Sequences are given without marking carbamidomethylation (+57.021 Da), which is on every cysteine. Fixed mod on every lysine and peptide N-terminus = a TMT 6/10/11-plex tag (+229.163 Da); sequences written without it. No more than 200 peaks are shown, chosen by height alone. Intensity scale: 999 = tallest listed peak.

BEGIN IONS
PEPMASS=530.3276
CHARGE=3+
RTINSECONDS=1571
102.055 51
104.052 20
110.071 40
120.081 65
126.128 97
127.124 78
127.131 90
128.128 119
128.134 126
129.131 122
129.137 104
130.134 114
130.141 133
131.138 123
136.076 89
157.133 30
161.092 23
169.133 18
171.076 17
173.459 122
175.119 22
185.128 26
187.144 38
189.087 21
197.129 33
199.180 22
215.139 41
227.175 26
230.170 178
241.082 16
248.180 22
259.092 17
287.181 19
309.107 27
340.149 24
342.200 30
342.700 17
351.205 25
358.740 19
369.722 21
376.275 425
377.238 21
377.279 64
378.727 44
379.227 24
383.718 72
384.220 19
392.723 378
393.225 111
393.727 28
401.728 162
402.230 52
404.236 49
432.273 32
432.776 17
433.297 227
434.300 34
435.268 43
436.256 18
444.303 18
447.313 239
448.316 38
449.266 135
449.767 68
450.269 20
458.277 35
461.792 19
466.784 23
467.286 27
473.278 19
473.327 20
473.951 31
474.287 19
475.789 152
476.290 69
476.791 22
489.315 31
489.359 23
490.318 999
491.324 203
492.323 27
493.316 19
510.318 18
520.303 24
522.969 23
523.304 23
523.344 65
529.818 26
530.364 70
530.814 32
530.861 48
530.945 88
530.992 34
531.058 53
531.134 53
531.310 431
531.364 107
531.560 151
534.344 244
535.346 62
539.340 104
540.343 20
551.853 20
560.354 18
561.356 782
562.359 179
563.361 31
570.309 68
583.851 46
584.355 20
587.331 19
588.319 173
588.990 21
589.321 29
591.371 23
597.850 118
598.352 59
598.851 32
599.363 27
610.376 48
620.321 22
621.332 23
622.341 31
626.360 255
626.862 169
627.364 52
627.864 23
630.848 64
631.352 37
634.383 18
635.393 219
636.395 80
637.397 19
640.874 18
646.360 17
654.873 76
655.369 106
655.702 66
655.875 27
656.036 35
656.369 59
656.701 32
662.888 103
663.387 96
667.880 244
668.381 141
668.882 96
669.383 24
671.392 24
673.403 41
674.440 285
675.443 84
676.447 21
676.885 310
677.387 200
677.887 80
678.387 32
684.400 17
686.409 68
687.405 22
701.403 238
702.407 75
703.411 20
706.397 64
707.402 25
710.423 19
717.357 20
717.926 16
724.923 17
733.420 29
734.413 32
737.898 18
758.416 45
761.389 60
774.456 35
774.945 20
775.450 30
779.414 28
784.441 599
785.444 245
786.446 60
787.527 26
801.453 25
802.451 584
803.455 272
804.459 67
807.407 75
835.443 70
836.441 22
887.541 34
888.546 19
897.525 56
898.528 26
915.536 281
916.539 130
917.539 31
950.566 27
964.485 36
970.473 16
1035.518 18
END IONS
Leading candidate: SSPSLTILAGGK
Posterior probability: 0.99
Chemical formula: C65[13C]8H127N15[15N]2O21
Cleavages seen: 9 of 11
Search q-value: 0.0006
From protein: Delta-1-pyrroline-5-carboxylate dehydrogenase, mitochondrial (ALDH4A1, P30038)
Observed mass: 1587.961 Da
Order not fixed by the main ion series: S1-S2, P3-S4
What each peak is: 490.318 y3, 561.356 y4, 784.441 b6-H2O, 802.451 b6, 376.275 y1, 674.440 y5, 915.536 b7, 803.455 b6 M+1, 785.444 b6-H2O M+1, 701.403 b5, 433.297 y2, 491.324 y3 M+1, 562.359 y4 M+1, 230.170 whole tag, 588.319 b4, 130.141 reporter, 916.539 b7 M+1, 128.134 reporter, 131.138 reporter, 129.131 reporter, 128.128 reporter, 130.134 reporter, 129.137 reporter, 126.128 reporter, 127.131 reporter, 675.443 y5 M+1, 127.124 reporter, 702.407 b5 M+1, 570.309 b4-H2O, 804.459 b6 M+2, 377.279 y1 M+1, 786.446 b6-H2O M+2, 897.525 b7-H2O, 404.236 b2, 215.139 int(LT), 187.144 int(LT-CO), 774.456 a6, 887.541 a7, 434.300 y2 M+1, 197.129 int(LT-H2O), 917.539 b7 M+2, 563.361 y4 M+2, 157.133 int(LA-CO), 589.321 b4 M+1, 492.323 y3 M+2, 227.175 int(IL), 787.527 y6, 898.528 b7-H2O M+1, 185.128 int(LA), 199.180 int(IL-CO), 676.447 y5 M+2, 703.411 b5 M+2, 888.546 a7 M+1

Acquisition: Species sampled: Homo sapiens. The sample: material: sperm from semen; clinical group: normal. The protease used was trypsin. The mass spectrometer used was Orbitrap Fusion, with HCD as the fragmentation method.